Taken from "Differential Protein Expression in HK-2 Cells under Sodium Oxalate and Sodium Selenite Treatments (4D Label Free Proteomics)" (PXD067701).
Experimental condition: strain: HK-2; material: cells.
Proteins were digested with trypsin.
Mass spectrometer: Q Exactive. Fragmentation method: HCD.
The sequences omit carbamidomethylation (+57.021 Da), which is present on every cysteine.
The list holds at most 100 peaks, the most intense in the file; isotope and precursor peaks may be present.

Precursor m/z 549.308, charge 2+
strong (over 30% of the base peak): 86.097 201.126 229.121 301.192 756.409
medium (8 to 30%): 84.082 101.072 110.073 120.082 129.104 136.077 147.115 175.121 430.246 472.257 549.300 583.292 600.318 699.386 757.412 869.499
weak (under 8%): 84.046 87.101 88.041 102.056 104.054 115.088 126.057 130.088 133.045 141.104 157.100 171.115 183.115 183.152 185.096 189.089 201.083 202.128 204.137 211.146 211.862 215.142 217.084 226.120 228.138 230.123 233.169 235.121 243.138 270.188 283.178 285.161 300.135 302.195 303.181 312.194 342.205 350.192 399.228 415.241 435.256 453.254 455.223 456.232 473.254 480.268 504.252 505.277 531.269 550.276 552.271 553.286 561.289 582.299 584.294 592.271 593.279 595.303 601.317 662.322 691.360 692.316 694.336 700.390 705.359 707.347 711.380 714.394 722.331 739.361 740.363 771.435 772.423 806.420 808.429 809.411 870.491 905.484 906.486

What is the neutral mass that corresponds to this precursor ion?
Evaluating 2 × (m/z − 1.00728) gives 1096.601 Da.

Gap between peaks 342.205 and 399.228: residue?
The interval measures 57.023 and matches glycine (G), residue mass 57.021.

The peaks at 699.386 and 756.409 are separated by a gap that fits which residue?
Peak-to-peak difference 57.023; matches glycine (G), residue mass 57.021.

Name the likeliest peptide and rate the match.
DIIGVQGNPGK (firm)

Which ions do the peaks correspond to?
84.046  imm. Q-NH3
84.082  imm. K-NH3
86.097  imm. L/I
87.101  imm. L/I M+1
88.041  a1
101.072  imm. Q
129.104  y1-H2O
130.088  y1-NH3
147.115  y1
157.100  int GV
171.115  int IG
201.126  a2
202.128  a2 M+1
204.137  y2
228.138  int VQ
229.121  b2
230.123  b2 M+1
283.178  y3-H2O
285.161  int GVQ
300.135  int QGN
301.192  y3
302.195  y3 M+1
342.205  b3
350.192  y7²⁺
399.228  b4
415.241  y4
435.256  y9²⁺
455.223  y5-NH3
472.257  y5
583.292  y6-NH3
584.294  y6-NH3 M+1
600.318  y6
601.317  y6 M+1
699.386  y7
700.390  y7 M+1
756.409  y8
757.412  y8 M+1
869.499  y9

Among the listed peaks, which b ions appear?
b2, b3 and b4.

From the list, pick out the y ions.
y1, y2, y3, y4, y5, y6, y7, y8 and y9.

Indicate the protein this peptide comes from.
Lysine--tRNA ligase (KARS1, Q15046), residues 180 to 190.

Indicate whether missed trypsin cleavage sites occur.
There are none.